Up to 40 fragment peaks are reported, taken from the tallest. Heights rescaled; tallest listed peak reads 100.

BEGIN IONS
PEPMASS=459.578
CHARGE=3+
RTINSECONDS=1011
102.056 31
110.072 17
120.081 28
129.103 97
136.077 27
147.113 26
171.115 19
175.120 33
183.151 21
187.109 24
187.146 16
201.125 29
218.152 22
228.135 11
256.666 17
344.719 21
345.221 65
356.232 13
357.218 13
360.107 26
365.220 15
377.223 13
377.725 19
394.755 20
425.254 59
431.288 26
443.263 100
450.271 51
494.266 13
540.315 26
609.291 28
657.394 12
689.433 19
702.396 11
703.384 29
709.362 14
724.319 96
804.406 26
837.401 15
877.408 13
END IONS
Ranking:
* KQVSPLDDEFAK (0.99)
PTMs: none; Elemental formula: C61H97N15O21; Intensity explained: 57%; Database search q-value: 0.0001; Source protein: Trigger factor (tig, A0A8S0Y1G2); Residues: 245-256; Order not fixed by the main ion series: K1-V3
Peak identities: 443.26 is b4 | 129.10 is y1-H2O | 724.32 is y6 | 425.25 is b4-H2O | 102.06 is immonium E | 201.13 is y2-NH3 | 609.29 is y5 | 120.08 is immonium F | 540.32 is b5 | 360.11 is internal-DDE | 147.11 is y1 | 187.11 is internal-VS | 218.15 is y2 | 365.22 is y3 | 837.40 is y7 | 356.23 is b3 | 494.27 is y4 | 228.14 is internal-QV

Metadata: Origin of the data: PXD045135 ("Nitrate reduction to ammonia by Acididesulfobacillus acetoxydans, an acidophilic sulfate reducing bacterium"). The sample is from Acididesulfobacillus acetoxydans. The sample: strain: DSM 29876; material: cells; medium: anoxic basal medium with glycerol and yeast extract; time: mid-exponential phase; treatment: sulfate as electron acceptor (20 mM sulfate). The peptides result from digestion with trypsin. MS2 spectra: HCD, acquired on Orbitrap Exploris 480.